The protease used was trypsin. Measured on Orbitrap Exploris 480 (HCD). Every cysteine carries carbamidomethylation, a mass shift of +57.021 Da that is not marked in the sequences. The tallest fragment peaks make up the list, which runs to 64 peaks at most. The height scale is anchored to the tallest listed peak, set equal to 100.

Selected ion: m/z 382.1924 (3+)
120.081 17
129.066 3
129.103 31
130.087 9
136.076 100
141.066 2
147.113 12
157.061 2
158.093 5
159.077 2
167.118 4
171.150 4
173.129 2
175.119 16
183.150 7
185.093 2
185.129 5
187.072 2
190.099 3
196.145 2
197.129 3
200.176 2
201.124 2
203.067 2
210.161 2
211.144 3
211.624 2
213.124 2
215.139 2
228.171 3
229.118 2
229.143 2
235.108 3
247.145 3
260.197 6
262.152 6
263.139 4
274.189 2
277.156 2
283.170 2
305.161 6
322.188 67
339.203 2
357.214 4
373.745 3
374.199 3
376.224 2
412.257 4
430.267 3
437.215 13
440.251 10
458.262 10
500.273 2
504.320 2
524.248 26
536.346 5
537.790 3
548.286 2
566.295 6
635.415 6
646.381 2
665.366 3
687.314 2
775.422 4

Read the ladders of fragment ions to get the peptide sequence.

The neutral mass of the precursor (m/z 382.1924, 3+) is 1143.555 Da.

Starting from water plus a proton (19.018), the y series reads from the C-terminus:
y1 175.119: +156.101 = R
y2 322.188: +147.069 = F
y3 437.215: +115.027 = D
y4 524.248: +87.033 = S
y5 687.314: +163.066 = Y
Gap between the last y ion and the whole peptide (MH+): 457.25 = a stretch of undetermined residues

b series, reading in from the N-terminus, initial value a proton (1.007):
b2 228.171: +227.164 = possibly K + V
b3 357.214: +129.043 = E
b4 458.262: +101.048 = T

Result: [gap 227.164]ETYSDFR, incomplete where a mass is shown.

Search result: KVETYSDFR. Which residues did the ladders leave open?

The gap of 227.164 is KV, calculated 227.163.
Calculated mass 1143.556 Da; observed 1143.555 Da.

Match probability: 0.99
Labelled peaks:
mz,ion
175.119,y1
322.188,y2
437.215,y3
524.248,y4
687.314,y5
228.171,b2
357.214,b3
458.262,b4
158.093,y1-NH3
305.161,y2-NH3
210.161,b2-H2O
211.144,b2-NH3
339.203,b3-H2O
440.251,b4-H2O
200.176,a2
430.267,a4
201.124,int. VE-CO
203.067,int. SD
229.118,int. VE
120.081,imm. F
136.076,imm. Y